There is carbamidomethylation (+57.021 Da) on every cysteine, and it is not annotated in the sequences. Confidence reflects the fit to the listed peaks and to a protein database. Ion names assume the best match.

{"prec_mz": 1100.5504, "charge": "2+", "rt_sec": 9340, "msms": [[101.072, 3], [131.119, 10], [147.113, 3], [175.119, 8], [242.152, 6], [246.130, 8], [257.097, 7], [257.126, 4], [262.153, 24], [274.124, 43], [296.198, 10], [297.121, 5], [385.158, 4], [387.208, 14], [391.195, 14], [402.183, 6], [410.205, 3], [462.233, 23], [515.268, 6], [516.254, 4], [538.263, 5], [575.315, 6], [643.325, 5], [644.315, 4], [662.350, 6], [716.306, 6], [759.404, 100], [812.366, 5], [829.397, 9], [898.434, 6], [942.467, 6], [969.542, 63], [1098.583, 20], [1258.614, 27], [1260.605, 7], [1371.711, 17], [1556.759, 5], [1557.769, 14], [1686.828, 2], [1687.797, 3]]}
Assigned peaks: [(101.072, "imm Q"), (175.119, "y1"), (242.152, "internal-LQ"), (246.130, "a2"), (257.126, "internal-QQ"), (262.153, "y2"), (274.124, "b2"), (387.208, "b3"), (391.195, "y3"), (402.183, "internal-CLQ"), (462.233, "y4"), (515.268, "b4"), (575.315, "y5"), (643.325, "b5"), (662.350, "y6"), (759.404, "y7"), (812.366, "b7-17"), (829.397, "b7"), (898.434, "y16-18^2+"), (942.467, "b8"), (969.542, "y9"), (1098.583, "y10"), (1258.614, "y11"), (1371.711, "y12"), (1557.769, "y14")]
Top candidate: LCLQQGQ(deam)LCEPLPSLAESR
Conf.: 0.85
Competing matches: LCLQQ(deam)GQLCEPLPSLAESR (0.05); LCLQ(deam)QGQLCEPLPSLAESR (0.05)
These differ only in where the modification sits.
Modified residues: deamidation on Q7
Elemental formula: C92H154N26O32S2
Calculated mass: 2199.0664 Da
Error: +9.0 ppm
Matched intensity: 85%
Protein match: Nicotinate phosphoribosyltransferase (NAPRT, Q6XQN6)
Position in protein: 476-494

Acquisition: Source species: Homo sapiens. Experimental condition: method: Q Exactive, LC-MS/MS. The digest was prepared with trypsin. The data were collected using HCD fragmentation.